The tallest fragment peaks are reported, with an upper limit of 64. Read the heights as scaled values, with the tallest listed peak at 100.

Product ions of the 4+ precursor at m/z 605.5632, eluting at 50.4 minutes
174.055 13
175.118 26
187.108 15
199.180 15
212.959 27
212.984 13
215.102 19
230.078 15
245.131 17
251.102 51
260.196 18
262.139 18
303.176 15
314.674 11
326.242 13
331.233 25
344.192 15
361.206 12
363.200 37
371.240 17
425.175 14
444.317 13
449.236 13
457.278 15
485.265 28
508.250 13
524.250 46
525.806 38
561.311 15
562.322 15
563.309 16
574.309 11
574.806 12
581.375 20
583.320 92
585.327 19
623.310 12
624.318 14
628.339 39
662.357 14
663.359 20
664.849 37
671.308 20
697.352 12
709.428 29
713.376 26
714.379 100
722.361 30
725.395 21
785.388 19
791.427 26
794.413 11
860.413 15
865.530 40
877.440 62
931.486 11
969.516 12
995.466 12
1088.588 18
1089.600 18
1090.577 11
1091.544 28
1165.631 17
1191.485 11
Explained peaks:
- 260.196: y2 +LK
- 331.233: y3 +A
- 444.317: y4 +I
- 581.375: y5 +H
- 709.428: y6 +Q
- 865.530: y8 +GV
- 525.806: y11++ +GGA
- 1165.631: y12 +N[Deamidated]
- 583.320: y12++
- 664.849: y13++ +Y
- 722.361: y14++ +D
- 344.192: b3 +KSQ
- 457.278: b4 +I
- 714.379: b6 +QE
- 877.440: b7 +Y
- 1091.544: b9 +VD
- 574.806: y12-NH3++
- 697.352: b6-NH3
- 860.413: b7-NH3
- 187.108: int. VD-CO
- 215.102: int. VD
- 230.078: int. N[Deamidated]GG
Plausible peptides: {"KSQIQEYVDYN[Deamidated]GGAGVQHIALK": "99%"}
Mods: deamidation on N11
Monoisotopic mass: 2418.2179 Da
Precursor error: +2.4 ppm
Bond coverage: 14 of 21
Source protein: 4-hydroxyphenylpyruvate dioxygenase (HPD, Q5EA20)
Protein's organism: Bos taurus

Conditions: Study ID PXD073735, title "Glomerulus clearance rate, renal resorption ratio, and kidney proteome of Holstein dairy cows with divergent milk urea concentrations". The sample derives from Bos taurus. Sample details: strain: German Holstein; material: kidney cortex and medulla; medium: total mixed ration, 15% crude protein. Enzymatic digestion was performed using trypsin. Instrument = Q Exactive HF.